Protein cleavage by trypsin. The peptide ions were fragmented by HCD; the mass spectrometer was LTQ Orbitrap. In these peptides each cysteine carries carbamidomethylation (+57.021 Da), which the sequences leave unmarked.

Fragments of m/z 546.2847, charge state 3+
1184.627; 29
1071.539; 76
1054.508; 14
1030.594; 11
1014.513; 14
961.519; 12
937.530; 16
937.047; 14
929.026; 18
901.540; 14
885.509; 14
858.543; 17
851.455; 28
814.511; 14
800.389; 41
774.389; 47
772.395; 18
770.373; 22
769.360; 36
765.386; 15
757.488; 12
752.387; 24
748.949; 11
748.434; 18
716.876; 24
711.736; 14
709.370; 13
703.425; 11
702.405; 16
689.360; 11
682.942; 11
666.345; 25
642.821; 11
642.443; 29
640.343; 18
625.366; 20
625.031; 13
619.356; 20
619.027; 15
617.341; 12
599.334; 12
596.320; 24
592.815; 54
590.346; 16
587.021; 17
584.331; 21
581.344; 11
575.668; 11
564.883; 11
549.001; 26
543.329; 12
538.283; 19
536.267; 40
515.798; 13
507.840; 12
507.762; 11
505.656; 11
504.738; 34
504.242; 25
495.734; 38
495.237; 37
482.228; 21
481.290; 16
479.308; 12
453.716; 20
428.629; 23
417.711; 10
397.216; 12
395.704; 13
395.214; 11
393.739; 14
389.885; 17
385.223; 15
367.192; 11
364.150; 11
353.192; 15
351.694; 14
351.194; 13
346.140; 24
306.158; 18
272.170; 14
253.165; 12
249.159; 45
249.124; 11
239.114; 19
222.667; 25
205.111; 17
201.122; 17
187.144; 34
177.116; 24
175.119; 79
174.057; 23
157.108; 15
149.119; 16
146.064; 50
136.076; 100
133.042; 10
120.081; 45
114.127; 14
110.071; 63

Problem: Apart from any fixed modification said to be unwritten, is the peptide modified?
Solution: Yes. To report: a deuterated dimethyl label on the N-terminus and a deuterated dimethyl label on K10.

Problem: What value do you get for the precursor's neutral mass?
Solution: The m/z less the proton mass (1.00728), all multiplied by 3, is 1635.832 Da.

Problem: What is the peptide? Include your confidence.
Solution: (me2+4)-GDTFIGYVCK(me2+4)CPR
ID confidence: 0.90
Not ruled out: n/a

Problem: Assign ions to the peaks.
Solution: 120.081 [immonium F], 133.042 [immonium C(cam)], 136.076 [immonium Y], 157.108 [y1-H2O], 175.119 [y1], 177.116 [a2], 205.111 [b2], 272.170 [y2], 306.158 [b3], 346.140 [internal DTF-H2O], 364.150 [internal DTF], 417.711 [y6-NH3^2], 507.762 [y7^2], 536.267 [y8^2], 592.815 [y9^2], 666.345 [y10^2], 716.876 [y11^2], 752.387 [y5], 765.386 [y12-H2O^2], 774.389 [y12^2], 851.455 [y6], 1014.513 [y7], 1054.508 [y8-NH3], 1071.539 [y8], 1184.627 [y9]

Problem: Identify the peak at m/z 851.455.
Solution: Peak at m/z 851.455, assigned y6: the last 6 residues (VCKCPR), charge 1+.

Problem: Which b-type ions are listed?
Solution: b2 and b3.